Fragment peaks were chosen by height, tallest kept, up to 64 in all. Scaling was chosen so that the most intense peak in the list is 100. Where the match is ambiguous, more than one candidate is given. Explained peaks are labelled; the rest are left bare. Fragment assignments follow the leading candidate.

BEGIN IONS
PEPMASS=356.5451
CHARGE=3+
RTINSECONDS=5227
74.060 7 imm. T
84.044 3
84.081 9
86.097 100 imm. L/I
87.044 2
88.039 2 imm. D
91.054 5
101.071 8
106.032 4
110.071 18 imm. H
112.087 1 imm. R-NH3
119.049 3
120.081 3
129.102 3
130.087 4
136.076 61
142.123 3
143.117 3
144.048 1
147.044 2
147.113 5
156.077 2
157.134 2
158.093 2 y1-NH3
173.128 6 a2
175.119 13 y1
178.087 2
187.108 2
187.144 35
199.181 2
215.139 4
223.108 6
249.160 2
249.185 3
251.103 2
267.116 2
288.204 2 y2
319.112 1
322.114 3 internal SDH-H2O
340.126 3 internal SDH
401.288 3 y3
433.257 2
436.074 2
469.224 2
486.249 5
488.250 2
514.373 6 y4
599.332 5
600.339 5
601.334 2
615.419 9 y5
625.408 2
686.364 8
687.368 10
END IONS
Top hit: ISDHTLLIR (99%)
Modified residues: none
Elemental formula: C47H82N14O14
Monoisotopic mass: 1066.6135 Da
Error: -0.0 ppm
Explained intensity: 43%
Bond coverage: 5 of 8
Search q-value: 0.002
Source protein: Glutamine--fructose-6-phosphate aminotransferase [isomerizing] (glmS, O26060)
Location: 375-383
Observed mass: 1066.613 Da

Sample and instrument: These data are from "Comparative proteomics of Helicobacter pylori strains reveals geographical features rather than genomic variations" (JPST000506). Conditions of this sample: organism: Helicobacter pylori. The enzyme used for digestion was trypsin.